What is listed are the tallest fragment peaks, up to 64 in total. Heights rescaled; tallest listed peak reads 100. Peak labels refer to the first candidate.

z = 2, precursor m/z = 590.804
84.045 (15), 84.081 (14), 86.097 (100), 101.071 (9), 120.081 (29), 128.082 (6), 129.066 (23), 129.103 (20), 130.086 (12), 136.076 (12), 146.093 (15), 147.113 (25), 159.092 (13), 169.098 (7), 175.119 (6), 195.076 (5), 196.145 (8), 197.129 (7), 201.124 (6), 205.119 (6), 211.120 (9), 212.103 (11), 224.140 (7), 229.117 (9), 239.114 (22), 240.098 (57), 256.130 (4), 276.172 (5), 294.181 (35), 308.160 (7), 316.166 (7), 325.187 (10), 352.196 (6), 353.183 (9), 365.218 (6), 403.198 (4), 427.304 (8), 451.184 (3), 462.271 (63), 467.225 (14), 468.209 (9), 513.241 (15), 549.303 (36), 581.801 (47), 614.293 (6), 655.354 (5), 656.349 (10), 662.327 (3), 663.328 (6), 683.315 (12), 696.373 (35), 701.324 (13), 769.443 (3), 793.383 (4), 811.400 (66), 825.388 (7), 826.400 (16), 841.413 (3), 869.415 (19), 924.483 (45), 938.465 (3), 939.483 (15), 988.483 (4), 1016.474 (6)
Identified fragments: 147.113 y(1) +K; 294.181 y(2) +F; 365.218 y(3) +A; 462.271 y(4) +P; 549.303 y(5) +S; 696.373 y(6) +F; 811.400 y(7) +D; 924.483 y(8) +I; 129.103 y(1)-H2O; 130.086 y(1)-NH3; 276.172 y(2)-H2O; 793.383 y(7)-H2O; 239.114 b(2)-H2O; 240.098 b(2)-NH3; 352.196 b(3)-H2O; 353.183 b(3)-NH3; 467.225 b(4)-H2O; 468.209 b(4)-NH3; 614.293 b(5)-H2O; 701.324 b(6)-H2O; 869.415 b(8)-H2O; 101.071 a(1); 581.801 precursor-H2O++; 169.098 internal PA; 201.124 internal ID-CO; 229.117 internal ID; 256.130 internal SPA; 316.166 internal PAF; 403.198 internal FSPA; 84.045 imm. Q-NH3; 84.081 imm. K-NH3; 86.097 imm. L/I; 120.081 imm. F
Candidate peptides:
1. QQIDFSPAFK: 99%
Mods: none
From protein: Dynein heavy chain, cytoplasmic (SMACR_00761, A0A8S9A2I0)
Organism: Sordaria macrospora

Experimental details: The sample analysed here came from Sordaria macrospora. Experimental condition: strain: R19027 (wild type); genotype: wild type; genome: PRJNA391581; material: mycelium; time: 7 days; medium: BMM liquid medium; method: trypsin digestion, pH 8. Digest: trypsin.